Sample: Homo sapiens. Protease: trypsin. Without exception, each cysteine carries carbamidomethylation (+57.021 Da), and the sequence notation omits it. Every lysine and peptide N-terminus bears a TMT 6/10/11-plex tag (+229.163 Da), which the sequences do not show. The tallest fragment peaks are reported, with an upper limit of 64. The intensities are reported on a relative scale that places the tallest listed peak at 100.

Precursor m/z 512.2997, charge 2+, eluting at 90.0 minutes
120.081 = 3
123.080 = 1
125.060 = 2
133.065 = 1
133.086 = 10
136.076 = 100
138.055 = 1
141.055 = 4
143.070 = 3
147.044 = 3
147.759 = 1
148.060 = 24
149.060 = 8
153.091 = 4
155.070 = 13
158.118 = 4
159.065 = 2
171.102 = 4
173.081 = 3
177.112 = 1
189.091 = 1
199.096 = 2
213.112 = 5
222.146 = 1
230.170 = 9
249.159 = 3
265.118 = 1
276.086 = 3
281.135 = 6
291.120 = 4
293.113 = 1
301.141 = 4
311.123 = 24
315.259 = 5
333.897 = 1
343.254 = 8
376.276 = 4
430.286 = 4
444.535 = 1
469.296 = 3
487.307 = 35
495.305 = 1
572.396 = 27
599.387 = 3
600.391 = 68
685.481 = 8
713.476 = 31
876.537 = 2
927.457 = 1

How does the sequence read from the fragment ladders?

From precursor m/z 512.2997 and charge 2+, the neutral mass comes to 1022.585 Da.

The b-ion series, read from the N-terminus, with a start of 1.007 (one proton):
b1 343.254: +342.247 = L/I with the terminal +229.16
b2 430.286: +87.032 = S
b3 487.307: +57.021 = G
b4 600.391: +113.084 = L/I
b5 713.476: +113.085 = L/I
b6 876.537: +163.061 = Y
The whole peptide (MH+ - H2O) lies 129.04 above the last b ion, matching E

The assignment is ISGLIYE, and calculation gives its mass as 1022.585 Da. Caveat: nothing in these steps tells L from I.

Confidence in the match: 0.99
Assignments:
136.08,imm Y
148.06,y(1)
230.17,whole tag
293.11,y(2)-H2O
311.12,y(2)
315.26,a(1)
343.25,b(1)
430.29,b(2)
469.30,b(3)-H2O
487.31,b(3)
572.40,a(4)
600.39,b(4)
685.48,a(5)
713.48,b(5)
876.54,b(6)